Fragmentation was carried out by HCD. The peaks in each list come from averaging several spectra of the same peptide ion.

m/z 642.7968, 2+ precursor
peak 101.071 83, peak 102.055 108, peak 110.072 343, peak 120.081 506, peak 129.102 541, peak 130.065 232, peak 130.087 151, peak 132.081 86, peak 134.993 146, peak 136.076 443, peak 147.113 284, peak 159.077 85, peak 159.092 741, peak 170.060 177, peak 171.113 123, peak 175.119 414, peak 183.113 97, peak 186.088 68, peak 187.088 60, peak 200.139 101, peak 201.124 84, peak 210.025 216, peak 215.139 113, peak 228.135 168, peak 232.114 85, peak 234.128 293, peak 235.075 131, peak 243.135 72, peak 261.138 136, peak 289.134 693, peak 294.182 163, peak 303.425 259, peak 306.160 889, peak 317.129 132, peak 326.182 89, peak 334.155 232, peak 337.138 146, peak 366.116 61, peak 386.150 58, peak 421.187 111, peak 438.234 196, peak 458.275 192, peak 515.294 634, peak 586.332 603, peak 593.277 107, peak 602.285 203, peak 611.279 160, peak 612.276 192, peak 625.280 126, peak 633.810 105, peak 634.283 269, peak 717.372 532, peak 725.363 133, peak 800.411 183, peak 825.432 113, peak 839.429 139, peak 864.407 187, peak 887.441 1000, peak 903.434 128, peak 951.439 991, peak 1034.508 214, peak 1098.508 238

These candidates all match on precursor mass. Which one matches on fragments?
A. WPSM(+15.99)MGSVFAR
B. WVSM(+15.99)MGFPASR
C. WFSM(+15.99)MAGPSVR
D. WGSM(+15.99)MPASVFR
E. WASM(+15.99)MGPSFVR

C: WFSM(+15.99)MAGPSVR. Matching the b and y ions to the spectrum gives 2 for A, 2 for B, 10 for C, 2 for D and 2 for E.

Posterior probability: 98%
Explained peaks: 120.081 = immonium F; 159.092 = immonium W; 175.119 = y1+; 235.075 = internal-SM(+15.99); 306.160 = a2+; 334.155 = b2+; 366.116 = internal-SM(+15.99)M; 421.187 = b3+; 458.275 = y4+; 515.294 = y5+; 586.332 = y6+; 634.283 = precursor-NH3++; 717.372 = y7+; 800.411 = y8-CH4SO+; 864.407 = y8+; 887.441 = y9-CH4SO+; 951.439 = y9+; 1034.508 = y10-CH4SO+; 1098.508 = y10+